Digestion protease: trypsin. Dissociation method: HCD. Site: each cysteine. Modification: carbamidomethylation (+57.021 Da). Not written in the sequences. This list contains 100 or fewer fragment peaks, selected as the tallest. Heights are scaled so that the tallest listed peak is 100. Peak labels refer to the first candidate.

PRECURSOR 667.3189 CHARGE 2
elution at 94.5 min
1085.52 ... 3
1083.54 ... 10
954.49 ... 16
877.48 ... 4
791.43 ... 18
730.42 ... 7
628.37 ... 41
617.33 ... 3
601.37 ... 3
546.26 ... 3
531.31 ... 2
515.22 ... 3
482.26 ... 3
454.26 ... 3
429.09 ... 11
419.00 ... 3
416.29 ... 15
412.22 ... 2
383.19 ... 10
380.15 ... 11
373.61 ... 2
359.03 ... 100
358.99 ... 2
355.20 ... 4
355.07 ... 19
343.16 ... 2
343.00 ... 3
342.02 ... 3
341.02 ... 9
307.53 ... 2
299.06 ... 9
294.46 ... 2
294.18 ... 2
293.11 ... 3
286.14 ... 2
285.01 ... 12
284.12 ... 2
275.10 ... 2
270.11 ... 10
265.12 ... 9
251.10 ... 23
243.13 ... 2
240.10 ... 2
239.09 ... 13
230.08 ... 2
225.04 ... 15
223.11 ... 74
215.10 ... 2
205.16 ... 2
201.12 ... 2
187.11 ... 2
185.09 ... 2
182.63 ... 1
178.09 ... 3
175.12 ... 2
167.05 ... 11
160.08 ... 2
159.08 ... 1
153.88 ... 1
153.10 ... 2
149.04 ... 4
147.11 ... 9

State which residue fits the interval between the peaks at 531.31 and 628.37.
The two peaks differ by 97.06; this matches proline (P), residue mass 97.05.

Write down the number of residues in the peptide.
Residue count: 11.

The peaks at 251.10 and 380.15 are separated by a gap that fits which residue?
Measured gap 129.05 versus residue mass 129.04: a match to glutamate (E).

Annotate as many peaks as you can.
y1 at 147.11, y4 at 416.29, y5 at 531.31, y6 at 628.37, y7 at 791.43, y8 at 954.49, y9 at 1083.54, b2 at 251.10, b3 at 380.15, a2 at 223.11, internal-YE-CO at 265.12, internal-PDG at 270.11, internal-YE-H2O at 275.10, internal-DGL at 286.14, internal-YE at 293.11, internal-PDGL at 383.19, internal-PDGLV at 482.26

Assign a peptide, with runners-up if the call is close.
SYEYYPDGLVK
Reliability: secure

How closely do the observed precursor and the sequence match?
Calculated m/z: 667.3192; error: -0.4 ppm.

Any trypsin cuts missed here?
None present.

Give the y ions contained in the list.
y1, y4, y5, y6, y7, y8 and y9.

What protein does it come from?
Uncharacterized protein rhs family (rhs family, Q68VD7, Bdellovibrio bacteriovorus), residues 392 to 402; the same sequence is also encoded elsewhere (other genes: 5).